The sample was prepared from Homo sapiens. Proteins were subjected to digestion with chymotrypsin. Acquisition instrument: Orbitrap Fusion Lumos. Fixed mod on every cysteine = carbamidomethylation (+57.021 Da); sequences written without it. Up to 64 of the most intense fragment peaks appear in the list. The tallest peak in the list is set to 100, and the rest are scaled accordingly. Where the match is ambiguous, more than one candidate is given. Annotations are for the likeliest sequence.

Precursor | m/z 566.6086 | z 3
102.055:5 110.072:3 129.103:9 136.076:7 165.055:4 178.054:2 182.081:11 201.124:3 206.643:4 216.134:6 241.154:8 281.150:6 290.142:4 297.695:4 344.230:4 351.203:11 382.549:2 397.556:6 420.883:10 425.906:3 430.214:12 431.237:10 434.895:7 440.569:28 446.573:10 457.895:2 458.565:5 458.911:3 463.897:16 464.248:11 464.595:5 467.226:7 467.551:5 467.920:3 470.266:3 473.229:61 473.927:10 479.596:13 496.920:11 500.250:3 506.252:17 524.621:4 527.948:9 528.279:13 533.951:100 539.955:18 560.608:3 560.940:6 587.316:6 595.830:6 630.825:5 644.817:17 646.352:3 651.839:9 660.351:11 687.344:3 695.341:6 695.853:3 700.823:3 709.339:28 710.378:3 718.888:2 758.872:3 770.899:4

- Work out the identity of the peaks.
  102.055 imm E, 110.072 imm H, 136.076 imm Y, 182.081 y1, 206.643 b3++, 241.154 b4-H3PO4++, 281.150 y2, 290.142 b4++, 297.695 b5-H3PO4++, 533.951 parent-H3PO4+++, 560.608 parent-H2O+++, 560.940 parent-H2O+++ iso1, 595.830 b10-H3PO4++, 644.817 b10++, 660.351 b11-H3PO4++, 700.823 b11-NH3++, 709.339 b11++, 758.872 b12++

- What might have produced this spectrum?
  * RVRS[Phospho]LSERSHEVY (confidence 0.95)